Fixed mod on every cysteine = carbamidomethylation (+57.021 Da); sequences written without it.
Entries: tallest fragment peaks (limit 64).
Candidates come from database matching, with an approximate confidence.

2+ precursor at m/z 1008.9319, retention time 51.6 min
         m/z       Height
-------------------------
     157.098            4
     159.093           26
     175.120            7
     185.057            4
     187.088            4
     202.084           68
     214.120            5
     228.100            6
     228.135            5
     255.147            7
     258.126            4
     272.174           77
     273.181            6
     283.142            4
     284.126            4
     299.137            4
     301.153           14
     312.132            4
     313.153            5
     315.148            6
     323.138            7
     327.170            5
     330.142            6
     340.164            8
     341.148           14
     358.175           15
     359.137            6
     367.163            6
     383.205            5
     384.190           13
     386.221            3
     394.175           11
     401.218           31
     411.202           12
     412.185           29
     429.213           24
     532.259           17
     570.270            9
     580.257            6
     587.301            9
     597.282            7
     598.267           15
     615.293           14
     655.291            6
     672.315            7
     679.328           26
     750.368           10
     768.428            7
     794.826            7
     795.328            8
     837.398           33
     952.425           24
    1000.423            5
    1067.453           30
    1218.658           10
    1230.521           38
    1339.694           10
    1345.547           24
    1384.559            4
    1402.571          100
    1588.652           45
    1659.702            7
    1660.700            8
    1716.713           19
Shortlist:
1. SNVGAWGDYDDSAFMEPR (prob. 98%)
Modifications: none
Elemental formula: C87H121N23O31S
Theoretical neutral mass: 2015.8320 Da
Share of listed intensity explained: 89%
Bond coverage: 16 of 17
Source protein: POTE ankyrin domain family member C (POTEC, B2RU33)
Neutral mass: 2015.849 Da
Explained peaks:
- 175.120: y1 +R
- 272.174: y2 +P
- 401.218: y3 +E
- 532.259: y4 +M
- 679.328: y5 +F
- 750.368: y6 +A
- 837.398: y7 +S
- 952.425: y8 +D
- 1067.453: y9 +D
- 1230.521: y10 +Y
- 1345.547: y11 +D
- 1402.571: y12 +G
- 1588.652: y13 +W
- 794.826: y13(2+)
- 1659.702: y14 +A
- 1716.713: y15 +G
- 202.084: b2 +SN
- 301.153: b3 +V
- 358.175: b4 +G
- 429.213: b5 +A
- 615.293: b6 +W
- 672.315: b7 +G
- 255.147: y2-NH3
- 383.205: y3-H2O
- 384.190: y3-NH3
- 1384.559: y12-H2O
- 185.057: b2-NH3
- 283.142: b3-H2O
- 284.126: b3-NH3
- 340.164: b4-H2O
- 341.148: b4-NH3
- 411.202: b5-H2O
- 412.185: b5-NH3
- 597.282: b6-H2O
- 598.267: b6-NH3
- 655.291: b7-NH3
- 587.301: a6
- 1000.423: p-NH3(2+)
- 157.098: VG internal
- 214.120: NV internal
- 228.135: VGA internal
- 258.126: AW internal
- 315.148: GAW internal
- 359.137: WGD internal
- 159.093: immonium W
- 795.328: y13(2+) iso1
- 1660.700: y14 iso1

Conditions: Source species: Homo sapiens. Peptides were produced with trypsin as the protease. Peptide fragmentation: HCD.